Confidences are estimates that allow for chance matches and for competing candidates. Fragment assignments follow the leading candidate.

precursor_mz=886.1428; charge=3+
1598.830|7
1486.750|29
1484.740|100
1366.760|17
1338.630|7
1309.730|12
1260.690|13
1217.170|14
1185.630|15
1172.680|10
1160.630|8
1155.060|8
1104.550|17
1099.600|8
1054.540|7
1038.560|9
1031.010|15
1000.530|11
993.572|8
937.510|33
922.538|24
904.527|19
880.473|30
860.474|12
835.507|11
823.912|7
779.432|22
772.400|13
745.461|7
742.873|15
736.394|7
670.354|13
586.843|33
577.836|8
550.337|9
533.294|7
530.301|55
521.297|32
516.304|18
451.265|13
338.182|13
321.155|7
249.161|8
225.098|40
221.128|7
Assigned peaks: 1484.740 = y14, 530.301 = b10++, 225.098 = b2, 586.843 = b11++, 937.510 = y9, 521.297 = b10-H2O++, 880.473 = precursor-NH3+++, 922.538 = b9, 904.527 = b9-H2O, 742.873 = y14++, 1185.630 = y11, 338.182 = b3, 451.265 = b4, 670.354 = y6, 835.507 = b8, 1172.680 = b11, 550.337 = b5, 1038.560 = y10, 577.836 = b11-H2O++, 533.294 = y5, 736.394 = b14++
Leading candidate: HSLLVTLASHLPSDFTPAVHASLDK, probability 99%
Formula: C120H190N32O36
Error: +1.7 ppm
Cleavages seen: 13 of 24
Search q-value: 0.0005
Neutral mass: 2655.407 Da
Peptide ends: one end was not made by the enzyme
Order taken from the database: H1-S2, T6-A8, P12-D14, P17-V19, A21-K25

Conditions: Species: Mus musculus. Conditions of this sample: material: brain. Digestion of the proteins employed trypsin. Source instrument: Q Exactive.